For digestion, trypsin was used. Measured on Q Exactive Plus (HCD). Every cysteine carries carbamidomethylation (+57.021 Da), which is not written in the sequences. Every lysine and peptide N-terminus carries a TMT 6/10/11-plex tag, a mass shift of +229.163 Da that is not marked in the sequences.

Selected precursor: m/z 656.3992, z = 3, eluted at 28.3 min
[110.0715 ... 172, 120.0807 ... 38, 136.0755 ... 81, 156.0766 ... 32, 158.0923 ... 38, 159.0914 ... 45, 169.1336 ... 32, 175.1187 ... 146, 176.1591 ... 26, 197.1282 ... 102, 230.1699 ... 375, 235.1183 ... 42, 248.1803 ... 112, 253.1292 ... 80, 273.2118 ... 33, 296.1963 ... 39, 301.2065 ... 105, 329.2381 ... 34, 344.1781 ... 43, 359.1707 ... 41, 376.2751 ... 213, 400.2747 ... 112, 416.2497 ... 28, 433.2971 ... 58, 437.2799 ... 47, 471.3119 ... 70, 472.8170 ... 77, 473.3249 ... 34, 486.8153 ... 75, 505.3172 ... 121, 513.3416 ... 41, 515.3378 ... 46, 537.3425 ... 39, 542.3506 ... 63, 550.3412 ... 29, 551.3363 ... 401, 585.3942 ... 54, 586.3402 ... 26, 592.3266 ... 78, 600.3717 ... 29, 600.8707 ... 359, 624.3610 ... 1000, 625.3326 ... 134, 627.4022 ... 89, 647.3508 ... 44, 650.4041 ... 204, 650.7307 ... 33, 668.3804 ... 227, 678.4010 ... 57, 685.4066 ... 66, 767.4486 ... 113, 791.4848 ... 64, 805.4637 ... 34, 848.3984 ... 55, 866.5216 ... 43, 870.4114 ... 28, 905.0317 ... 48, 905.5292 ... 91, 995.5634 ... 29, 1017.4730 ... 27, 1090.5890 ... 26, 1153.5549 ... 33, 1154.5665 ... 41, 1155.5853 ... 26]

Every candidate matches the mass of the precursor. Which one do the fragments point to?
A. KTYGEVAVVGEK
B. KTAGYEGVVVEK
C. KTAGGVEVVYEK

Answer: C
b and y ion matches: 2 for A, 2 for B and 11 for C.

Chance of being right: 0.99
Fragment annotation: 136.08 = immonium Y, 230.17 = intact tag, 376.28 = y1, 437.28 = b5^2+, 486.82 = b6^2+, 505.32 = y2, 551.34 = b7^2+, 600.87 = b8^2+, 650.40 = b9^2+, 668.38 = y3, 767.45 = y4, 866.52 = y5, 995.56 = y6